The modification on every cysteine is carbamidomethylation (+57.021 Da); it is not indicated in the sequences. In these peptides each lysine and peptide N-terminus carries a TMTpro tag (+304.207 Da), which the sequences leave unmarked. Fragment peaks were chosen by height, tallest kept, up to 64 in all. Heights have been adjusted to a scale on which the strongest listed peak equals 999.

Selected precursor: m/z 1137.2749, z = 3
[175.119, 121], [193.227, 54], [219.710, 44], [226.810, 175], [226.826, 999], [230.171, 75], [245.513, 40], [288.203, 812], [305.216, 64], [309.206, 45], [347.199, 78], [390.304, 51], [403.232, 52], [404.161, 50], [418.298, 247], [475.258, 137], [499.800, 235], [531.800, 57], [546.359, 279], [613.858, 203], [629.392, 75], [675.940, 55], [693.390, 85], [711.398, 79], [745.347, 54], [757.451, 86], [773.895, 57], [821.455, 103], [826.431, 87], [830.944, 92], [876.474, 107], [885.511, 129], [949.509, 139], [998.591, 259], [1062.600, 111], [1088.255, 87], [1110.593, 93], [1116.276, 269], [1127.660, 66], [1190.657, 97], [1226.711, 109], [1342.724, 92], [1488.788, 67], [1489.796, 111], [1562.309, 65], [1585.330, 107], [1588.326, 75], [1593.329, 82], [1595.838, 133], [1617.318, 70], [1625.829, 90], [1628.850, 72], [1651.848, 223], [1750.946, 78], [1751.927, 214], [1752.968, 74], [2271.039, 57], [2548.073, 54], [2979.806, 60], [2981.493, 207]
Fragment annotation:
* 175.119 = y1
* 288.203 = y2
* 305.216 = whole tag
* 390.304 = a1
* 403.232 = y3
* 404.161 = internal QM(+15.99)Q
* 418.298 = b1
* 499.800 = y5²⁺
* 546.359 = b2
* 613.858 = y7²⁺
* 629.392 = b3-CH4SO
* 693.390 = b3
* 711.398 = internal DKY
* 757.451 = b4-CH4SO
* 821.455 = b4
* 826.431 = y10²⁺
* 885.511 = b5-CH4SO
* 949.509 = b5
* 998.591 = y5
* 1062.600 = b6
* 1110.593 = y15²⁺
* 1190.657 = b7
* 1226.711 = y7
* 1488.788 = y9
* 1489.796 = y9 13C
* 1651.848 = y10
* 1750.946 = y11
Potential peptides: {"LQM(+15.99)QQLQQNNIVYFDLDKYDIR": 0.99}
Molecular formula: C140[13C]14H243N35[15N]4O45S
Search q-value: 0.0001
Measured neutral mass: 3408.803 Da

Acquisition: Protein cleavage by trypsin. Mass spectrometer used: Orbitrap Fusion Lumos.